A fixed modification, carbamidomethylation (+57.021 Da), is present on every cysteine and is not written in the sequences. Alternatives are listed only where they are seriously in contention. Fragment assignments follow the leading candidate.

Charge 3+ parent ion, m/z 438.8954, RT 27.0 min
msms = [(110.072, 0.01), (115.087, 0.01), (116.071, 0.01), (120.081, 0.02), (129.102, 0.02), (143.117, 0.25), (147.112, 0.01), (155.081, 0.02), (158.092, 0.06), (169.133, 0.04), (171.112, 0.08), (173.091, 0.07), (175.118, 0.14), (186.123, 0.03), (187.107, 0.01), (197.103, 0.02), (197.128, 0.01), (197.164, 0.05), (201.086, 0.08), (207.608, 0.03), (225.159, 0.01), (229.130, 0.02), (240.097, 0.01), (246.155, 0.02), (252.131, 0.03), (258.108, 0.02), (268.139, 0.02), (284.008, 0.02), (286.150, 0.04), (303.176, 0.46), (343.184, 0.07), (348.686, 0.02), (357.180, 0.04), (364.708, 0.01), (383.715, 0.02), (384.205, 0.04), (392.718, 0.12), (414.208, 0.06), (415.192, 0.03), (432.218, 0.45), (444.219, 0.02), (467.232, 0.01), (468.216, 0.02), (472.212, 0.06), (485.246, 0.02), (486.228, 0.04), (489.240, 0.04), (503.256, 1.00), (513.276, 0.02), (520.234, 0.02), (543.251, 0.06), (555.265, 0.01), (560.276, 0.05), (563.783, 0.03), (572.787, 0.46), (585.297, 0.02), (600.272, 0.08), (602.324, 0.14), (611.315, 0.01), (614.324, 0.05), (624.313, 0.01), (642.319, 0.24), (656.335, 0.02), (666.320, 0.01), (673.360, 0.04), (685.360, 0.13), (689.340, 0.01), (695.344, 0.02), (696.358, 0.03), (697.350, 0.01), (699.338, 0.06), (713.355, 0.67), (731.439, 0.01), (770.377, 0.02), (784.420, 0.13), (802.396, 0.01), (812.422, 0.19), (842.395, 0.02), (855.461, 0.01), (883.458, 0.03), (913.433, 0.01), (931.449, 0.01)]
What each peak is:
175.118  y1+ +R
246.155  y2+ +A
303.176  y3+ +G
432.218  y4+ +E
503.256  y5+ +A
252.131  y5++
602.324  y6+ +V
673.360  y7+ +A
802.396  y8+ +E
931.449  y9+ +E
572.787  y11++ +GR
171.112  b2+ +GL
513.276  b5+ +GRE
642.319  b6+ +E
713.355  b7+ +A
357.180  b7++
812.422  b8+ +V
883.458  b9+ +A
158.092  y1-NH3+
229.130  y2-NH3+
286.150  y3-NH3+
414.208  y4-H2O+
415.192  y4-NH3+
207.608  y4-H2O++
485.246  y5-H2O+
486.228  y5-NH3+
585.297  y6-NH3+
656.335  y7-NH3+
913.433  y9-H2O+
563.783  y11-H2O++
624.313  b6-H2O+
695.344  b7-H2O+
143.117  a2+
614.324  a6+
685.360  a7+
855.461  a9+
173.091  internal EA-CO
201.086  internal EA
240.097  internal AEG-H2O
258.108  internal AEG
472.212  internal GREE
Rank 1: GLGREEAVAEGAR
Probability: 0.99
Theoretical neutral mass: 1313.6688 Da
Mass error: -3.3 ppm
Share of listed intensity explained: 80%
Species: Homo sapiens
Observed mass: 1313.664 Da
Stretches of unproven order: G1-L2, G3-R4

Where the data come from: Biological source: Homo sapiens. For these spectra the fragmentation method was HCD.